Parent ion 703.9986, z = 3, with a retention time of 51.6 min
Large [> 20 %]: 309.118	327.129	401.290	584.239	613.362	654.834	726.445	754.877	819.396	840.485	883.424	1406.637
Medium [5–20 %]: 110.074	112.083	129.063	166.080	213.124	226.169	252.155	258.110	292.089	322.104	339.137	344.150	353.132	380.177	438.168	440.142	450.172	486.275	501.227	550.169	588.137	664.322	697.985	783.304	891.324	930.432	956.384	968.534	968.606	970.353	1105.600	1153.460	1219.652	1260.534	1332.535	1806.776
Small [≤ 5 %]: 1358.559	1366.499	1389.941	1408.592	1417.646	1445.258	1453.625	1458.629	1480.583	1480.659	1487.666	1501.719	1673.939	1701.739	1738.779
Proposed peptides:
1. ESQQESDSNHQNLPDLIR [high]
Chemical formula: C85H136N28O35
Calculated mass: 2108.9723 Da
Precursor error: +0.8 ppm
Explained intensity: 44%
Backbone bonds with an ion: 10 of 17
Neutral mass: 2108.974 Da
Order not fixed by the main ion series: E1-Q3, S6-S8, P14-D15, L16-R18
Fragment annotation:
401.290 → y3
613.362 → y5
726.445 → y6
840.485 → y7
968.534 → y8
1105.600 → y9
1219.652 → y10
754.877 → y13 2+
819.396 → y14 2+
883.424 → y15 2+
891.324 → b8
327.129 → b3-H2O
584.239 → b5-H2O
1366.499 → b12-H2O
1480.583 → b13-NH3
697.985 → parent-H2O 3+
339.137 → SNH internal
110.074 → immonium H

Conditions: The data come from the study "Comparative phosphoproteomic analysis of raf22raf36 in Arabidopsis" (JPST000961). The material is from Arabidopsis thaliana. Digestion was done with trypsin. Measured on TripleTOF 5600.